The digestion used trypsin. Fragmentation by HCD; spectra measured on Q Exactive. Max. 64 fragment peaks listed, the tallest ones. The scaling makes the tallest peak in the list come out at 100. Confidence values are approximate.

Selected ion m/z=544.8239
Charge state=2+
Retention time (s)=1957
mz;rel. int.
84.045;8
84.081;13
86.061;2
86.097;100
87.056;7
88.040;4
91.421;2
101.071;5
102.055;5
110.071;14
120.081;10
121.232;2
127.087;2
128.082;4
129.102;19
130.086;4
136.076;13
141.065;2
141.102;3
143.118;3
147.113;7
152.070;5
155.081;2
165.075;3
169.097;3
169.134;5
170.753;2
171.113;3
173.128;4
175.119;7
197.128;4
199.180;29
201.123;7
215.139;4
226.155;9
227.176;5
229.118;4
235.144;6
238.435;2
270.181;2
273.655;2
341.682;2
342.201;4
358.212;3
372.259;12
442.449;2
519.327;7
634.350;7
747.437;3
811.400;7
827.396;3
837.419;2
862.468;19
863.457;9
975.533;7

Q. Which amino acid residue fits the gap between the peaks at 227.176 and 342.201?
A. The interval measures 115.025 and matches aspartate (D), residue mass 115.027.

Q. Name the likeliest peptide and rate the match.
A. LLDIDFPKK
Assignment confidence: very strong
Competing matches: none found

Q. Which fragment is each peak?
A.
84.081 → imm K-NH3
86.097 → imm L/I
88.040 → imm D
120.081 → imm F
129.102 → y_1-H2O
130.086 → y_1-NH3
147.113 → y_1
199.180 → a_2
201.123 → int. LD-CO
226.155 → int. PK
227.176 → b_2
229.118 → int. LD
342.201 → b_3
372.259 → y_3
519.327 → y_4
634.350 → y_5
747.437 → y_6
862.468 → y_7
975.533 → y_8

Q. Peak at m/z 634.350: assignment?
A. The peak at m/z 634.350 comes from y_5, that is, the last 5 residues (DFPKK), charge 1+.

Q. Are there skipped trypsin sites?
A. 1 missed, following K8.

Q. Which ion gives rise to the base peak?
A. m/z 86.097: imm L/I, the immonium ion of leucine or isoleucine.